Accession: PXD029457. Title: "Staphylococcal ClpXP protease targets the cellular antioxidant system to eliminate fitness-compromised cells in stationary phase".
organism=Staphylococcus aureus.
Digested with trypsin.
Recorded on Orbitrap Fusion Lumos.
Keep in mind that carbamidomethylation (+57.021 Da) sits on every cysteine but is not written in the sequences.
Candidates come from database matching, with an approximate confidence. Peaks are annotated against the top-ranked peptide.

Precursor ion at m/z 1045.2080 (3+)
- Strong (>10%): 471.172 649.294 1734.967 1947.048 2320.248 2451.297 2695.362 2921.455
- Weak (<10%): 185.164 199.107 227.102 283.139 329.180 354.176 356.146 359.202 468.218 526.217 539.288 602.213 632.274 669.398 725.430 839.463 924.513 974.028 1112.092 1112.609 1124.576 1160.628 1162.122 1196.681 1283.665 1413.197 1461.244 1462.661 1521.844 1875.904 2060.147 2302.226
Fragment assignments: y3 +PSR = 359.202 | y7 = 725.430 | y11 = 1196.681 | y14 +PID = 1521.844 | y16 +GR = 1734.967 | y18 +PD = 1947.048 | y18 2+ = 974.028 | y19 +L = 2060.147 | y20 2+ +Y = 1112.092 | y21 +P = 2320.248 | y21 2+ = 1160.628 | y22 +M = 2451.297 | y23 2+ +D = 1283.665 | y24 +E = 2695.362 | y26 +PE = 2921.455 | y21-H2O = 2302.226 | a2 = 185.164 | PE-CO internal = 199.107 | PE internal = 227.102 | PEE internal = 356.146 | PEED internal = 471.172 | PEEDM internal = 602.213
Top hit: IVPEEDMPYLPDGRPIDIMLNPLGVPSR
Confidence in the match: confident, 99%
Elemental formula: C140H225N35O42S2; Calculated monoisotopic mass: 3132.5988 Da; Matched intensity: 82%; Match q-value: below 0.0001; From protein: DNA-directed RNA polymerase subunit beta (rpoB, Q932F8); Organism: Staphylococcus aureus; Neutral mass: 3132.602 Da; Residues the ladder does not order: I1-V2, P3-E4, P11-D12, G13-R14, P15-D17, I18-N21, P22-V25, P26-R28